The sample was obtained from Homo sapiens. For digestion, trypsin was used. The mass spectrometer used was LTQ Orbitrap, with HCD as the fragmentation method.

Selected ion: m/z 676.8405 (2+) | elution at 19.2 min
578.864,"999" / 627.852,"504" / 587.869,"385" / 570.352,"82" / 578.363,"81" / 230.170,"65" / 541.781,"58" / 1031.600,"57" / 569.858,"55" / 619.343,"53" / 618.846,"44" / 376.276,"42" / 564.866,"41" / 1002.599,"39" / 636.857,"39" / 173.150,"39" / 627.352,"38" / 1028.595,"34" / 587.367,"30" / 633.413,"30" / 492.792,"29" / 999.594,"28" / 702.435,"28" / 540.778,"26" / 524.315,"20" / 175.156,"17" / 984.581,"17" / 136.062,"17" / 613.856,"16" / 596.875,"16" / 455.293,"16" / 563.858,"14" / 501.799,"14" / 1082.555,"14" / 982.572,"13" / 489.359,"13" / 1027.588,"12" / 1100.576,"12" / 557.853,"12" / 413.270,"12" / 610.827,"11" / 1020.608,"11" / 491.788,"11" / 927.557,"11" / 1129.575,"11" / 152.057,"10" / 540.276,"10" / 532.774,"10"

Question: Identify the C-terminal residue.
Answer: Lysine [K].

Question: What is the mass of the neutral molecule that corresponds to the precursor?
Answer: The calculation (m/z − 1.00728) × 2 returns 1351.666 Da.

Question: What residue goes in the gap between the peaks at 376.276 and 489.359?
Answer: With a residue mass of 113.084, leucine or isoleucine (L/I) matches the gap of 113.083.

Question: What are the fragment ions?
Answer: parent-H3PO4^2 (627.852) | tag ion (230.170) | y1 (376.276) | y4 (633.413) | y5-H3PO4 (702.435) | b2-H3PO4 (455.293) | y2 (489.359)

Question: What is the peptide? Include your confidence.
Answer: (+229.16)-S(+79.97)RS(+79.97)GSIK(+229.16)
Certainty: very likely, 95%
Other contenders: (+229.16)-S(+79.97)RSGS(+79.97)IK(+229.16), long shot, 5%
The peaks do not settle the modification site.

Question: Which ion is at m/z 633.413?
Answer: Identity of m/z 633.413: y4 - the last 4 residues (GSIK), charge 1+.

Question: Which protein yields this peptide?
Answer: Serine/arginine-rich splicing factor 7 (SRSF7, Q16629), residues 179 to 185.

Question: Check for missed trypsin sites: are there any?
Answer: Count: 1. Location: after R2.